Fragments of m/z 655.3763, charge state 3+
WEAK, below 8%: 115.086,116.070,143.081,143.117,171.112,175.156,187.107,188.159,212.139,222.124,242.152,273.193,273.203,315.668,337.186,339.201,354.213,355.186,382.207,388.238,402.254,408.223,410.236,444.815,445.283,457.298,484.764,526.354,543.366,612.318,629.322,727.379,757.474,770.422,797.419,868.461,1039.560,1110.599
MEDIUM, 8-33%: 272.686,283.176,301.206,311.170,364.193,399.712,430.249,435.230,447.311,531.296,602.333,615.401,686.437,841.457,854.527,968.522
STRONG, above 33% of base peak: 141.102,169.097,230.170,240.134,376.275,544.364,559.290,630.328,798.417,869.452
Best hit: (tmt)-AEEAPAAVAAPAAAPAK(tmt)
Conf.: high
Lower-ranked matches: -
Formula: C82[13C]8H148N20[15N]2O26 | Monoisotopic mass: 1963.1144 Da | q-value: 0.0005 | From protein: Histone H1 (A0A671WRX3) | Taxon: Sparus aurata | Precursor neutral mass: 1963.107 Da
Assigned peaks: 376.275: y1, 447.311: y2, 544.364: y3, 272.686: y3^2, 615.401: y4, 686.437: y5, 757.474: y6, 854.527: y7, 301.206: b1, 430.249: b2, 559.290: b3, 630.328: b4, 727.379: b5, 798.417: b6, 869.452: b7, 968.522: b8, 1039.560: b9, 1110.599: b10, 526.354: y3-H2O, 612.318: b4-H2O, 402.254: a2, 531.296: a3, 602.333: a4, 770.422: a6, 841.457: a7, 115.086: internal-AA-CO, 141.102: internal-AP-CO, 143.081: internal-AA, 143.117: internal-AV-CO, 169.097: internal-AP, 171.112: internal-AV, 240.134: internal-APA, 242.152: internal-AAV, 311.170: internal-APAA, 339.201: internal-PAAV, 408.223: internal-PAAAP, 410.236: internal-PAAVA, 230.170: whole tag, 273.193: y3^2 M+1

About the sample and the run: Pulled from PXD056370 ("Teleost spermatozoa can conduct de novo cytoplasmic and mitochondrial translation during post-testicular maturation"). Sample: Sparus aurata. The proteins underwent trypsin digestion. The fragments were produced by HCD.